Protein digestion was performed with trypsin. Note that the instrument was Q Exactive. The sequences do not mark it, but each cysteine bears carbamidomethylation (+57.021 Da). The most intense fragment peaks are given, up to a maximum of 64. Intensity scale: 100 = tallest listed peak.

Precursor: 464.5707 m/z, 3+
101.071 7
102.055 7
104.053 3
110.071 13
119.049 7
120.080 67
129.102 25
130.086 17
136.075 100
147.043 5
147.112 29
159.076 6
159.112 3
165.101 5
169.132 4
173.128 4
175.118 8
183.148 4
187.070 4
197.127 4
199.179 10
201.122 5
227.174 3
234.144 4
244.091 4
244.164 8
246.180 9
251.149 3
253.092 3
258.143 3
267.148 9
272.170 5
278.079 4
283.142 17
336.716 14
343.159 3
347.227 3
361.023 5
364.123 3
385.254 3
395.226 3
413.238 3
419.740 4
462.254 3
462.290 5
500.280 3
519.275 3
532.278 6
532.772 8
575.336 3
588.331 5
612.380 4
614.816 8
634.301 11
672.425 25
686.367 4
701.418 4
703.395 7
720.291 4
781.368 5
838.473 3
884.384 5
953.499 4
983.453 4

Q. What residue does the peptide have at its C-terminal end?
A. Residue: lysine (K).

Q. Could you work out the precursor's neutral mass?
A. Mass (neutral) 1390.690 Da, computed as (m/z − 1.00728) × 3.

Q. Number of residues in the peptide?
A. Its length is 11 residues.

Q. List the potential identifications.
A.
#1 YFQDHINEVVK (prob. 0.99)

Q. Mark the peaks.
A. immonium Q (101.071) | immonium E (102.055) | immonium H (110.071) | immonium F (120.080) | y1-H2O (129.102) | y1-NH3 (130.086) | immonium Y (136.075) | y1 (147.112) | y3^2+ (173.128) | int. QD (244.091) | y2 (246.180) | int. HI (251.149) | int. DH (253.092) | a2 (283.142) | int. NEV (343.159) | y7^2+ (419.740) | y9-H2O^2+ (532.278) | y9-NH3^2+ (532.772) | y5 (588.331) | y10^2+ (614.816) | y6 (701.418) | y7 (838.473) | y8 (953.499)

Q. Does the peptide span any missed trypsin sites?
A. None were missed.

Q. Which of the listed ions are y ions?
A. y1, y2, y3, y5, y6, y7, y8 and y10.

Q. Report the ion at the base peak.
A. Identity of m/z 136.075: immonium Y - the immonium ion of tyrosine.

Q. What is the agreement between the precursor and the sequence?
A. The deviation from the calculated m/z of 464.5700 is +1.5 ppm.